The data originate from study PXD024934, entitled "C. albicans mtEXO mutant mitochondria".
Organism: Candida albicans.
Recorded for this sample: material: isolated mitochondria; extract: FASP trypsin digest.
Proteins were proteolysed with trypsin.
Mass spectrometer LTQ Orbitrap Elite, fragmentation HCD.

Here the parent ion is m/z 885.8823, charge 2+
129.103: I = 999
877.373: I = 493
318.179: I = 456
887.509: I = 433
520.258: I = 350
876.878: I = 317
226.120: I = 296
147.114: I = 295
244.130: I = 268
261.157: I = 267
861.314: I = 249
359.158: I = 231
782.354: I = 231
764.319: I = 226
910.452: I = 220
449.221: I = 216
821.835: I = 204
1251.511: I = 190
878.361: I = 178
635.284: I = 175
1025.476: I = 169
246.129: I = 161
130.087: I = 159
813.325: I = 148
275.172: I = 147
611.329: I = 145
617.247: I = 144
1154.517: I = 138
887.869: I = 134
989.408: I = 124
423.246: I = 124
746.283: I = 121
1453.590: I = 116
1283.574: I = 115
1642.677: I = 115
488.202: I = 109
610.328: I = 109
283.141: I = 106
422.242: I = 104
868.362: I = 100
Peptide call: KDDEEEDKFDAMGNK (prob. 0.99)
PTMs: none
Elemental formula: C72H111N19O31S
Theoretical neutral mass: 1769.7414 Da
Error: +4.9 ppm
Share of listed intensity explained: 80%
Source protein: Elongation factor 3 (CEF3, P25997)
Location: 996-1010
Precursor neutral mass: 1769.750 Da
Residues the ladder does not order: none
Annotation: 129.103 = y1-H2O; 130.087 = y1-NH3; 147.114 = y1; 226.120 = b2-H2O; 244.130 = b2; 261.157 = y2; 318.179 = y3; 359.158 = b3; 449.221 = y4; 488.202 = b4; 520.258 = y5; 617.247 = b5; 635.284 = y6; 746.283 = b6; 764.319 = y13^2; 782.354 = y7; 813.325 = y14-NH3^2; 821.835 = y14^2; 861.314 = b7; 876.878 = prec-H2O^2; 877.373 = prec-NH3^2; 910.452 = y8; 989.408 = b8; 1025.476 = y9; 1154.517 = y10; 1251.511 = b10; 1283.574 = y11; 1453.590 = b12; 1642.677 = y14